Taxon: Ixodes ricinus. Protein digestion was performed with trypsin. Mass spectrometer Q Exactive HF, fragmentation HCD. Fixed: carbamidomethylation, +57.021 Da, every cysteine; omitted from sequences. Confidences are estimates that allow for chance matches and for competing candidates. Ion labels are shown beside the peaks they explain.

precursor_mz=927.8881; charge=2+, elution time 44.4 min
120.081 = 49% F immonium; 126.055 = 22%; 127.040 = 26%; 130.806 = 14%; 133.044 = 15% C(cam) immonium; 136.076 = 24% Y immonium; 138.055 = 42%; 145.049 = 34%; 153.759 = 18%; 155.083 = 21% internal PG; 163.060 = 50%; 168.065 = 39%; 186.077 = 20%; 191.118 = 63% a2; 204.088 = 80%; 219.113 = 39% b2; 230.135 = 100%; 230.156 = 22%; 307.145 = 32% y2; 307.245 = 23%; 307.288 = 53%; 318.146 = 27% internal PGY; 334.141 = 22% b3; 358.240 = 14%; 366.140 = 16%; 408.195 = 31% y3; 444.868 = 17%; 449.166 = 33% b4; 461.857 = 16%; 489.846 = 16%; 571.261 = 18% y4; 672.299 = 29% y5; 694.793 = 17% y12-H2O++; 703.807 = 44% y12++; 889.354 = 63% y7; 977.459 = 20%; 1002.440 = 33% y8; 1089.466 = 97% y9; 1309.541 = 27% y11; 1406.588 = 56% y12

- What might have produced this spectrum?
  AFDDPGYSLGCTYTCK
How sure: 0.99

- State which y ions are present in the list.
  y2, y3, y4, y5, y7, y8, y9, y11 and y12.

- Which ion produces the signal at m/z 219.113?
  The annotation at m/z 219.113 is b2, which stands for the first 2 residues (AF), charge 1+.

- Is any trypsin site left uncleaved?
  No missed cleavages.

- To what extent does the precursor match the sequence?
  The computed m/z is 927.8873; the error is therefore +0.9 ppm.